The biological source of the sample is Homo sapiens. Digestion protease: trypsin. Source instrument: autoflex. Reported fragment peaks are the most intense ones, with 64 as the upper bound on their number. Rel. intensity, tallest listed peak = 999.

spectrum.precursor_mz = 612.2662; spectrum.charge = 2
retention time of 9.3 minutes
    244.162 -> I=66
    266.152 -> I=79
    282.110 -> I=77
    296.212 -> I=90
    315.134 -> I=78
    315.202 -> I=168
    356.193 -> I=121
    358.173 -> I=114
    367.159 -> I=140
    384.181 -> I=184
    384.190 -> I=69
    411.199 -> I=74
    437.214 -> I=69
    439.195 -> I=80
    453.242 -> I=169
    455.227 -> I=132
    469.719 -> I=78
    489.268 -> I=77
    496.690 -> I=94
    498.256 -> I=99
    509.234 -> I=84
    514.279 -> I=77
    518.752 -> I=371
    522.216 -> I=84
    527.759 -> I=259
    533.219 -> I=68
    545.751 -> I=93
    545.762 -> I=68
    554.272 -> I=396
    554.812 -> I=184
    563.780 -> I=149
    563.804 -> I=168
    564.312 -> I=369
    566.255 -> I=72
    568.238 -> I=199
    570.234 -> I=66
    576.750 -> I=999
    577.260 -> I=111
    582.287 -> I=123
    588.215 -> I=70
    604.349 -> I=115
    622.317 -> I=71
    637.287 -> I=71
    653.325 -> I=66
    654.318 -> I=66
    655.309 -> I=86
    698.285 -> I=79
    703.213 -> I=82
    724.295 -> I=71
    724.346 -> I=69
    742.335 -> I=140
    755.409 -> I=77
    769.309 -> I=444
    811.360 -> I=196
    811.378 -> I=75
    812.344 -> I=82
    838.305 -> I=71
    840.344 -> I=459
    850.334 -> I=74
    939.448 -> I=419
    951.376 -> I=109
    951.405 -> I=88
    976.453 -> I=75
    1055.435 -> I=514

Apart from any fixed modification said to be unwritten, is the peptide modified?
Modified: yes (phosphorylation on S9).

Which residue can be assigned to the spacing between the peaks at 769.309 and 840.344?
A difference of 71.035 is observed; it matches alanine (A), residue mass 71.037.

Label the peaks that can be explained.
315.202 y3 +PAK
698.285 y6 +ESS[Phospho]
769.309 y7 +A
840.344 y8 +A
1055.435 y10 +SQ
576.750 y11(2+) +P
384.190 b4
455.227 b5 +A
655.309 b7 +AE
742.335 b8 +S
951.376 y9-NH3
527.759 y11-H3PO4(2+)
568.238 y11-NH3(2+)
367.159 b4-NH3
437.214 b5-H2O
509.234 b6-NH3
637.287 b7-H2O
811.360 b9-H3PO4
356.193 a4
358.173 internal-SQAA

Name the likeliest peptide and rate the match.
1) APSQAAESS[Phospho]PAK, probability 90%
2) APSQAAES[Phospho]SPAK, probability 5%
Positional isomers that this scan does not fully resolve.